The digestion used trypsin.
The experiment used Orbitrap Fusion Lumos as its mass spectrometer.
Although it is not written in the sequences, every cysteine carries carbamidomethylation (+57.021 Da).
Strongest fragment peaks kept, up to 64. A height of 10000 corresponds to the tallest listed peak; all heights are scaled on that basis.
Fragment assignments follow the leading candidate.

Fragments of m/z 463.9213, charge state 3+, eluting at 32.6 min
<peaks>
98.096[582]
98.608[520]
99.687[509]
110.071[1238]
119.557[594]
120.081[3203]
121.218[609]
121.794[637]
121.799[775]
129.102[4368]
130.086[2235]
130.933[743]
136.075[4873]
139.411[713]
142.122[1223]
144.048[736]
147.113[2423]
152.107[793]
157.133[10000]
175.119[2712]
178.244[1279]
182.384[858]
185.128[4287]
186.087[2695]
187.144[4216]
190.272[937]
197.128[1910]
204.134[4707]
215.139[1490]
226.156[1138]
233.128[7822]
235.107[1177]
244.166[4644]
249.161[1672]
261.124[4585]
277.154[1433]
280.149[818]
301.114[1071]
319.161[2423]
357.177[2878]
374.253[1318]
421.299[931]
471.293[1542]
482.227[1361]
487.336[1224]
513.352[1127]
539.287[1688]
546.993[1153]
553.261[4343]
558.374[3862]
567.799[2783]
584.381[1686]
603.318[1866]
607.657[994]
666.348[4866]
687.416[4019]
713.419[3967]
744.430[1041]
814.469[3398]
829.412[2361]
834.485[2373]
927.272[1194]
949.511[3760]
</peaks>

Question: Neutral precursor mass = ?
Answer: First m/z − 1.00728, then × 3: 1388.742 Da.

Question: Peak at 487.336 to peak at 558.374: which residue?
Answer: The match is alanine (A): gap 71.038, residue mass 71.037.

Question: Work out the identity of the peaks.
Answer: y1 +R (175.119); y3 +AK (374.253); y4 +I (487.336); y5 +A (558.374); y6 +E (687.416); y7 +F (834.485); y8 +D (949.511); y10^2+ +GA (539.287); y11^2+ +G (567.799); y12^2+ +A (603.318); b2 +AL (185.128); a2 (157.133); internal AGG (186.087); internal GGAD (301.114); imm F (120.081)

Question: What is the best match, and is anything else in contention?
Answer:
1. ALAGGADFEAIAKR, probability 99%
Apparently also in the isolation window: LTEINIPK [z=2] - y1 (147.113); b2 (215.139); y2 (244.166); y4 (471.293); y5 (584.381); y6 (713.419); y7 (814.469)